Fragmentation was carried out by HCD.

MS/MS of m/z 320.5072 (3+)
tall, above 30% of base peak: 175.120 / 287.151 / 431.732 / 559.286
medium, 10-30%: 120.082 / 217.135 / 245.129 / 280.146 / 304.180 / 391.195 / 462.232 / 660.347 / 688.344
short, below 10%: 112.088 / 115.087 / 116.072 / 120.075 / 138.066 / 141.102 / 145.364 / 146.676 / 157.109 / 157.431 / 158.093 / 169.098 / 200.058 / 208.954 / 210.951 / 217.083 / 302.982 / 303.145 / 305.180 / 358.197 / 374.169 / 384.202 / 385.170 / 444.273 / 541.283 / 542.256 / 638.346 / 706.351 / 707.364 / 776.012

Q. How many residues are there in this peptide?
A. 8 residues long.

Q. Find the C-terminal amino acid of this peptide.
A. R, arginine.

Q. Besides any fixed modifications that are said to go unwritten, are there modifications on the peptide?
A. Modifications to report: none.

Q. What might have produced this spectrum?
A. PFRPASER
Match confidence: confident, 99%

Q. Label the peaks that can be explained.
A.
112.088,R-NH3 immonium
120.082,F immonium
141.102,internal-PA-CO
157.109,y1-H2O
158.093,y1-NH3
169.098,internal-PA
175.120,y1
217.083,internal-SE
217.135,a2
245.129,b2
280.146,y5²⁺
304.180,internal-FR
358.197,y6²⁺
374.169,y3-NH3
384.202,b3-NH3
385.170,internal-PASE
391.195,y3
431.732,y7²⁺
462.232,y4
542.256,y5-NH3
559.286,y5
638.346,b6-H2O

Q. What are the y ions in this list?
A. y1, y3, y4, y5, y6 and y7.

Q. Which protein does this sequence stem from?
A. 182 kDa tankyrase-1-binding protein (TNKS1BP1, Q9C0C2), residues 148 to 155.

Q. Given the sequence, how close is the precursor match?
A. The error is +1.4 ppm relative to the theoretical m/z of 320.5068.